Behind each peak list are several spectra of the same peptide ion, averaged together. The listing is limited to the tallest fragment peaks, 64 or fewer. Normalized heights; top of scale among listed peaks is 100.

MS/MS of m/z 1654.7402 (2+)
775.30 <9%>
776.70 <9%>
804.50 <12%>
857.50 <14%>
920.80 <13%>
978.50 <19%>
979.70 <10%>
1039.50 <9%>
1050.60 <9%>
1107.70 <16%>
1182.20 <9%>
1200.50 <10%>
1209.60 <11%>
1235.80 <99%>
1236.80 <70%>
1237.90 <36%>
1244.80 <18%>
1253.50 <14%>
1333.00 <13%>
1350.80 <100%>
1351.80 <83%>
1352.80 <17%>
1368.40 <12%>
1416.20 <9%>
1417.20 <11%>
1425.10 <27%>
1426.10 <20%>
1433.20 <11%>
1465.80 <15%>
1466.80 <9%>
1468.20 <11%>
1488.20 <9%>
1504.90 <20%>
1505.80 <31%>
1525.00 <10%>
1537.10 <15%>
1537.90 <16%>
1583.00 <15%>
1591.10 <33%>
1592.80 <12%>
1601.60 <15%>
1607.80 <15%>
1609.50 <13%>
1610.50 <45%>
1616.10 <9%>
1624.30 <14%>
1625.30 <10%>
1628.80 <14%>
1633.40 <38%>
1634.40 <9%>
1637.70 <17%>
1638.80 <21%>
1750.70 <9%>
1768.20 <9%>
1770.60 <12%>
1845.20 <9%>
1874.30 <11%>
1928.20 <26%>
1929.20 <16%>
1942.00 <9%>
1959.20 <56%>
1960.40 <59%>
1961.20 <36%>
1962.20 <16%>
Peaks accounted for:
978.50 → y9
1107.70 → y10
1235.80 → y11
1350.80 → y12
1465.80 → y13
1537.10 → y14
1607.80 → y15
1928.20 → y17
1244.80 → y22++
1425.10 → y25++
1039.50 → b9
1253.50 → b11
1959.20 → b17
1942.00 → b17-NH3
804.50 → b7-NH3 or y15++
1236.80 → y11 isotope
1351.80 → y12 isotope
1466.80 → y13 isotope
1537.90 → y14 isotope
1929.20 → y17 isotope
ID: TVMENFVAFVDKC[+57.0215]C[+57.0215]AADDKEAC[+57.0215]FAVEGPK - 0.99
Modified residues: carbamidomethylation on C13, carbamidomethylation on C14 and carbamidomethylation on C22; Elemental formula: C142H218N36O47S4; Monoisotopic mass: 3307.4658 Da; Share of listed intensity explained: 47%; Backbone bonds with an ion: 12 of 28; Residues the ladder does not order: T1-E4, N5-V7, A8-F9, V10-D11, A21-K29

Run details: Sample organism: Bos taurus. For these spectra the fragmentation method was CID. The fragment scans are low resolution (about ±0.5 m/z).